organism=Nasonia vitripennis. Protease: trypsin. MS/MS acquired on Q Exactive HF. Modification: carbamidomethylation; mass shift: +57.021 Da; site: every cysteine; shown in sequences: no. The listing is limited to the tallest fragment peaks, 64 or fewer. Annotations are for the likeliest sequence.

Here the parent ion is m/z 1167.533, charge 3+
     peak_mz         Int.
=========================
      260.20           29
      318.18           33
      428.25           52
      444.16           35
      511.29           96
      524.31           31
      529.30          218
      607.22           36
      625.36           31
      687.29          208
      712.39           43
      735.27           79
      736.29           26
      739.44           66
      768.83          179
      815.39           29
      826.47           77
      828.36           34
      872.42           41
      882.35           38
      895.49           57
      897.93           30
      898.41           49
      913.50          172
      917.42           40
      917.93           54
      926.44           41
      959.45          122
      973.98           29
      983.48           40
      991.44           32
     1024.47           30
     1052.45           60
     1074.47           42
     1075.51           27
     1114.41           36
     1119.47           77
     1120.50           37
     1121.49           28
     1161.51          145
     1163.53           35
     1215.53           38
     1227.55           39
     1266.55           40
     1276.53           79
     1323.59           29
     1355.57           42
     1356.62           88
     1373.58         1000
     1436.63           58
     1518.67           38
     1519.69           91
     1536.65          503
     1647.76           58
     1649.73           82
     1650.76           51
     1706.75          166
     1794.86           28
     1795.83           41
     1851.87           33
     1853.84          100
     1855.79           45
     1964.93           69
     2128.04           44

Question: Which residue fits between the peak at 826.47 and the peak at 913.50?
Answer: gap=87.03; residue=serine (S); residue mass=87.03

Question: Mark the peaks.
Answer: 260.20 is y(2) +IK | 524.31 is y(4) +TY | 625.36 is y(5) +T | 712.39 is y(6) +S | 872.42 is y(7) +C | 959.45 is y(8) +S | 1074.47 is y(9) +D | 1161.51 is y(10) +S | 1276.53 is y(11) +D | 1373.58 is y(12) +P | 687.29 is y(12) 2+ | 1536.65 is y(13) +Y | 768.83 is y(13) 2+ | 1649.73 is y(14) +I | 1706.75 is y(15) +G | 1853.84 is y(16) +F | 991.44 is y(17) 2+ +Q | 428.25 is b(4) | 529.30 is b(5) +T | 739.44 is b(7) +PL | 826.47 is b(8) +S | 913.50 is b(9) +S | 1356.62 is b(13) | 1519.69 is b(14) +Y | 1647.76 is b(15) +Q | 1794.86 is b(16) +F | 897.93 is b(16) 2+ | 1851.87 is b(17) +G | 926.44 is b(17) 2+ | 1964.93 is b(18) +I | 2128.04 is b(19) +Y | 1355.57 is y(12)-H2O | 1518.67 is y(13)-H2O | 511.29 is b(5)-H2O | 895.49 is b(9)-H2O | 815.39 is b(15)-H2O 2+ | 917.42 is b(17)-H2O 2+ | 917.93 is b(17)-NH3 2+ | 973.98 is b(18)-H2O 2+ | 318.18 is int. FGI | 444.16 is int. PGCE | 735.27 is int. PGCEYQ

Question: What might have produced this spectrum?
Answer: KADLTPLSSPGCEYQFGIYPDSDSCSTTYIK [99%]

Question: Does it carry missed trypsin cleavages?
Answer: 1 in total, after K1.